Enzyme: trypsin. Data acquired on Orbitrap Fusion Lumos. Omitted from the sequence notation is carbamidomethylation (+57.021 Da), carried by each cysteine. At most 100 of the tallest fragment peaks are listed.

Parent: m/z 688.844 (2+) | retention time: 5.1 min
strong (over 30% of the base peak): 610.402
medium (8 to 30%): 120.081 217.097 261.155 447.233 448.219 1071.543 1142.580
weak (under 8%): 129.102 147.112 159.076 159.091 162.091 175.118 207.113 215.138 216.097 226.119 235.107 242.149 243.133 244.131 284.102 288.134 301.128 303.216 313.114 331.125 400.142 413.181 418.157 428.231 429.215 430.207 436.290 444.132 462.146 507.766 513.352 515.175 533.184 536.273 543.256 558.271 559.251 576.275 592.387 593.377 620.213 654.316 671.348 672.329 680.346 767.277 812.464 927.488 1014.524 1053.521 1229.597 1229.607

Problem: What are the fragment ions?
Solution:
y1 +R	175.118
y2 +K	303.216
y4 +PL	513.352
y5 +P	610.402
y7 +SD	812.464
y8 +D	927.488
y11 +TGG	1142.580
y12 +S	1229.607
b2 +FS	235.107
b8	767.277
y5-NH3	593.377
b2-H2O	217.097
a2	207.113
int TG	159.076
int TGG	216.097
int TGGD	331.125
int PPLK	436.290
F immonium	120.081

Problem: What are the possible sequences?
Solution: FSTGGDSDPPLKR
ID confidence: very high, 99%
Not ruled out: -

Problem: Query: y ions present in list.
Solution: y1, y2, y4, y5, y7, y8, y11 and y12.

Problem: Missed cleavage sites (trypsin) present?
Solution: Missed sites: 1, after K12.

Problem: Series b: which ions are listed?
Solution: b2 and b8.